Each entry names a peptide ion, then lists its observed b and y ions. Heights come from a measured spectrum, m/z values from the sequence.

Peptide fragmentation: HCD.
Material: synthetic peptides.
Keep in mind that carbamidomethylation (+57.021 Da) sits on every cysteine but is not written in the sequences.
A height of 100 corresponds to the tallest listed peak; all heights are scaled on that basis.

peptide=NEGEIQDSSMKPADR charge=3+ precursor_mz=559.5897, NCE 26
m/z 717.338, intensità 100 "y13++"
m/z 624.306, intensità 27 "y11++"
m/z 567.764, intensità 24 "y10++"
m/z 244.093, intensità 20 "b2+"
m/z 458.236, intensità 15 "y4+"
m/z 688.827, intensità 10 "y12++"
m/z 503.735, intensità 8 "y9++"
m/z 781.859, intensità 7 "y14++"
m/z 446.221, intensità 7 "y8++"
m/z 1006.462, intensità 4 "y9+"
m/z 430.157, intensità 4 "b4+"
m/z 891.435, intensità 4 "y8+"
m/z 175.119, intensità 3 "y1+"
m/z 301.114, intensità 3 "b3+"
m/z 586.331, intensità 3 "y5+"
m/z 804.403, intensità 2 "y7+"
m/z 1134.521, intensità 2 "y10+"
m/z 543.241, intensità 1 "b5+"
m/z 402.705, intensità 1 "y7++"
m/z 361.183, intensità 1 "y3+"

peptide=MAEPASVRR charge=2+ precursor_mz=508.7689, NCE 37
m/z 343.209, intensità 100 "y6++"
m/z 203.085, intensità 36 "b2+"
m/z 175.119, intensità 29 "y1+"
m/z 685.410, intensità 25 "y6+"
m/z 407.730, intensità 10 "y7++"
m/z 443.249, intensità 8 "y8++"
m/z 332.127, intensità 8 "b3+"
m/z 588.358, intensità 5 "y5+"
m/z 517.320, intensità 4 "y4+"
m/z 885.490, intensità 4 "y8+"
m/z 842.419, intensità 4 "b8+"
m/z 814.453, intensità 3 "y7+"
m/z 259.164, intensità 1 "y4++"
m/z 430.288, intensità 1 "y3+"

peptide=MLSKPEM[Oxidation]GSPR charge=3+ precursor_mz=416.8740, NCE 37
m/z 789.356, intensità 100 "y7+"
m/z 395.182, intensità 57 "y7++"
m/z 416.225, intensità 38 "y4+"
m/z 563.261, intensità 30 "y5+"
m/z 692.303, intensità 27 "y6+"
m/z 272.172, intensità 19 "y2+"
m/z 175.119, intensità 17 "y1+"
m/z 459.229, intensità 14 "y8++"
m/z 359.204, intensità 7 "y3+"
m/z 245.132, intensità 5 "b2+"
m/z 502.745, intensità 3 "y9++"

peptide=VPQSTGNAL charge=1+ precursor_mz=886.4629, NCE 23
m/z 755.368, intensità 100 "b8+"
m/z 787.394, intensità 54 "y8+"
m/z 684.331, intensità 43 "b7+"
m/z 513.267, intensità 24 "b5+"
m/z 690.342, intensità 24 "y7+"
m/z 562.283, intensità 20 "y6+"
m/z 412.219, intensità 18 "b4+"
m/z 325.187, intensità 15 "b3+"
m/z 570.288, intensità 14 "b6+"
m/z 475.251, intensità 7 "y5+"
m/z 197.128, intensità 4 "b2+"